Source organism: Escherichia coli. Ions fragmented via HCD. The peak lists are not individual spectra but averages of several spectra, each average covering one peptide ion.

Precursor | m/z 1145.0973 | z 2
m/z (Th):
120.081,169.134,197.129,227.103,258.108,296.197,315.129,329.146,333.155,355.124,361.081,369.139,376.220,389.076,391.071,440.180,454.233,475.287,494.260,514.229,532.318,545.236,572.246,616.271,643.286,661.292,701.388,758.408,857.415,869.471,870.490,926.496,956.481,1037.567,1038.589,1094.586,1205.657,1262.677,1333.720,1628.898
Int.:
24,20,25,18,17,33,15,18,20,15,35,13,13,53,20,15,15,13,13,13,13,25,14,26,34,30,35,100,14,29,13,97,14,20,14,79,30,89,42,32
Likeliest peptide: FGQGEAAPVVAPAPAPAPE[+57.0215]VQTK
Probability correct: 98%
Calculated monoisotopic mass: 2288.1801 Da
Matched intensity: 63%
Cleavages seen: 10 of 22
Protein: Outer membrane protein A (ompA, P0A910)
Position in protein: 191-213
Order taken from the database: F1-Q3, G4-A7, P8-V9, P12-A13, P14-A15, P16-A17, P18-E19, Q21-K23
Ion assignments:
- Imm-F, 120.081
- internal PV-CO, 169.134
- internal PV, 197.129
- internal GEA, 258.108
- internal PVV, 296.197
- internal QGE, 315.129
- internal GEAA, 329.146
- b3, 333.155
- y3, 376.220
- internal APE[+57.0215]V, 454.233
- y4, 475.287
- b6-H2O, 572.246
- b7-H2O, 643.286
- b7, 661.292
- y6, 758.408
- b9, 857.415
- y8, 926.496
- b10, 956.481
- y10, 1094.586
- y12, 1262.677
- y13, 1333.720